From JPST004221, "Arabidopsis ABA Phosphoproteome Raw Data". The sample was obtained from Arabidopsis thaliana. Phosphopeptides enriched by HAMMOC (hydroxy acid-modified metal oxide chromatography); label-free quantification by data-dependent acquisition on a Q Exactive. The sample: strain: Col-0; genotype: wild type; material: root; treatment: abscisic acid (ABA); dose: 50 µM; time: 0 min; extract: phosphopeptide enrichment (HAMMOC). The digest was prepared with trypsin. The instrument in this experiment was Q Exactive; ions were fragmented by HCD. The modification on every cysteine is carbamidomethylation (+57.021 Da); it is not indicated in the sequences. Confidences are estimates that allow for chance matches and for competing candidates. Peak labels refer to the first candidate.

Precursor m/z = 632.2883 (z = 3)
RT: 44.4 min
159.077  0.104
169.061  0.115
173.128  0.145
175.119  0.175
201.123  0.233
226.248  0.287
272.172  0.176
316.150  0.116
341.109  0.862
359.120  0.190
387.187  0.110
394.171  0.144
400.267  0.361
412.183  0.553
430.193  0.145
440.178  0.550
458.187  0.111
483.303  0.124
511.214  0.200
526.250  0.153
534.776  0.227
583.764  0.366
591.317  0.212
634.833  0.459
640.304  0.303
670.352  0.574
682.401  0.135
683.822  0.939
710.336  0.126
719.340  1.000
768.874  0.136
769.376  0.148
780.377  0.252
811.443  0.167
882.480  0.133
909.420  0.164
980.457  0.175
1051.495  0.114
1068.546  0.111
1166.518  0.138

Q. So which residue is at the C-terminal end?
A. Residue: arginine (R).

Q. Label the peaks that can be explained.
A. 175.119 is y(1), 400.267 is y(3), 780.377 is y(6), 909.420 is y(7), 980.457 is y(8), 1051.495 is y(9), 526.250 is y(9)++, 1166.518 is y(10), 583.764 is y(10)++, 640.304 is y(11)++, 683.822 is y(12)++, 719.340 is y(13)++, 768.874 is y(14)++, 359.120 is b(4), 458.187 is b(5), 483.303 is y(4)-H3PO4, 682.401 is y(6)-H3PO4, 811.443 is y(7)-H3PO4, 882.480 is y(8)-H3PO4, 1068.546 is y(10)-H3PO4, 534.776 is y(10)-H3PO4++, 591.317 is y(11)-H3PO4++, 634.833 is y(12)-H3PO4++, 670.352 is y(13)-H3PO4++, 710.336 is y(13)-H2O++, 169.061 is b(2)-H2O, 341.109 is b(4)-H2O, 440.178 is b(5)-H2O, 511.214 is b(6)-H2O, 159.077 is a(2), 430.193 is a(5), 173.128 is SL-CO internal, 201.123 is SL internal, 316.150 is SLD internal, 387.187 is ASLD internal, 769.376 is y(14)++ M+1

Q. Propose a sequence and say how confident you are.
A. EGGDVASLDAAEAQT[Phospho]PKR (confidence 99%)

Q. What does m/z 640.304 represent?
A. m/z 640.304 is labelled y(11)++, which refers to the last 11 residues (LDAAEAQTPKR), charge 2+.

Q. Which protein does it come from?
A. Suppressor of mec-8 and unc-52 protein homolog 2 (SMU2, O48713), residues 565 to 582 (other genes whose proteins hold it: 2).